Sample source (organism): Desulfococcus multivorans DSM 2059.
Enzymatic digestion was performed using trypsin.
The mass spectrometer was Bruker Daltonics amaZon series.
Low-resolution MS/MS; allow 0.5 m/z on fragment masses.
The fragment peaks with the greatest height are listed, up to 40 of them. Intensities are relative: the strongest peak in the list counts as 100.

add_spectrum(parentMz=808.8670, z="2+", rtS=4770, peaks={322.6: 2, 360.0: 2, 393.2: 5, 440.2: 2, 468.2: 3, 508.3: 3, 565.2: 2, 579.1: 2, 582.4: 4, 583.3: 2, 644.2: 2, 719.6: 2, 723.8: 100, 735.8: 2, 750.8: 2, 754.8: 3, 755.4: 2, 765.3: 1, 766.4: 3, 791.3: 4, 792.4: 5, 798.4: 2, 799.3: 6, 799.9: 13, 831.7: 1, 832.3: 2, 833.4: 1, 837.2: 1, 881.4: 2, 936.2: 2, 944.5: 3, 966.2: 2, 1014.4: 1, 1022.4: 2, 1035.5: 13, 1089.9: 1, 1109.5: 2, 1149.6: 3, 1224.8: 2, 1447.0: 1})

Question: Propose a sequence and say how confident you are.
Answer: AVPEANPETEADAFR
Estimated confidence: 0.99

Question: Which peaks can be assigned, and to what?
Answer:
  723.8 y13++
  1035.5 y9
  799.9 precursor-H2O++
  393.2 y3
  792.4 y7-NH3
  582.4 b6
  468.2 b5
  508.3 y4
  1149.6 y10
  583.3 b6 M+1
  1109.5 b11

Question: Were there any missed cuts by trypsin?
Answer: No, none.

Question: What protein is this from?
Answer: ABC-type transporter, substrate-binding protein (dsmv_2421, S7V6F3), residues 254 to 268.